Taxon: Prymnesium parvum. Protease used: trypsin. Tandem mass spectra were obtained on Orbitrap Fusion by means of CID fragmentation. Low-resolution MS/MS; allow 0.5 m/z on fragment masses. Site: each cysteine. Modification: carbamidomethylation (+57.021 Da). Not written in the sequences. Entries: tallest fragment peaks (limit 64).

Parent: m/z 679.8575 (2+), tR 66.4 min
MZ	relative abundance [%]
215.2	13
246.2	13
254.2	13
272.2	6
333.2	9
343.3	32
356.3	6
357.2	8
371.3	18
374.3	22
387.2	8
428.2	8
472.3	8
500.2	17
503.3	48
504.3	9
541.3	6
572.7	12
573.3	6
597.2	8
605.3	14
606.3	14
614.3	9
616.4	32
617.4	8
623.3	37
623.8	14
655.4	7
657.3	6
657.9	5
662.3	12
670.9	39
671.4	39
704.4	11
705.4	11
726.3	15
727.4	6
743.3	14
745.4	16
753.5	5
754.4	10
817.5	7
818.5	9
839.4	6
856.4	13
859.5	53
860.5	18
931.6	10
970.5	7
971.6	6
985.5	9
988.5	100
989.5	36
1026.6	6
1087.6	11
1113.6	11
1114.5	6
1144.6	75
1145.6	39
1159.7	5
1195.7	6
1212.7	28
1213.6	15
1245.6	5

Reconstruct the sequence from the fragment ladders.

Precursor at m/z 679.8575 and 2+, hence neutral mass 1357.700 Da.

y ions read from the C-terminal end; the starting point is water plus a proton (19.018):
y2 246.2: +227.2 = perhaps A + R, or K/Q + V, or L/I + N (order unknown)
y3 374.3: +128.1 = K/Q
y4 503.3: +129.0 = E
y5 616.4: +113.1 = L/I
y6 745.4: +129.0 = E
y7 859.5: +114.1 = N
y8 988.5: +129.0 = E
y9 1087.6: +99.1 = V
y10 1144.6: +57.0 = G
y11 1245.6: +101.0 = T
Interval from the last y ion to the full peptide (MH+): 113.1 = L/I

b ladder, read from the N-terminal end, beginning with a proton (1.007):
b2 215.2: +214.2 = perhaps D + V, or L/I + T (order unknown)
b3 272.2: +57.0 = G
b4 371.3: +99.1 = V
b5 500.2: +128.9 = E
b6 614.3: +114.1 = N
b7 743.3: +129.0 = E
b8 856.4: +113.1 = L/I
b9 985.5: +129.1 = E
b10 1113.6: +128.1 = K/Q
b11 1212.7: +99.1 = V
Delta mass, final b ion to full peptide (MH+ minus water): 128.0 = K/Q

The sequence assigned to this spectrum is ITGVENEIEQVK, and its computed mass is 1357.709 Da. The mass differences alone cannot distinguish L from I or K from Q.

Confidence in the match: 0.99
Peak identities: 246.2 (y2), 374.3 (y3), 503.3 (y4), 616.4 (y5), 745.4 (y6), 859.5 (y7), 988.5 (y8), 1087.6 (y9), 1144.6 (y10), 572.7 (y10 2+), 1245.6 (y11), 623.3 (y11 2+), 215.2 (b2), 272.2 (b3), 371.3 (b4), 500.2 (b5), 614.3 (b6), 743.3 (b7), 856.4 (b8), 985.5 (b9), 1113.6 (b10), 1212.7 (b11), 356.3 (y3-H2O), 357.2 (y3-NH3), 970.5 (y8-H2O), 254.2 (b3-H2O), 597.2 (b6-NH3), 726.3 (b7-NH3), 839.4 (b8-NH3), 1195.7 (b11-NH3), 343.3 (a4), 472.3 (a5), 670.9 (precursor-H2O 2+), 504.3 (y4 isotope), 617.4 (y5 isotope), 860.5 (y7 isotope), 989.5 (y8 isotope), 1114.5 (b10 isotope), 1145.6 (y10 isotope), 1213.6 (b11 isotope)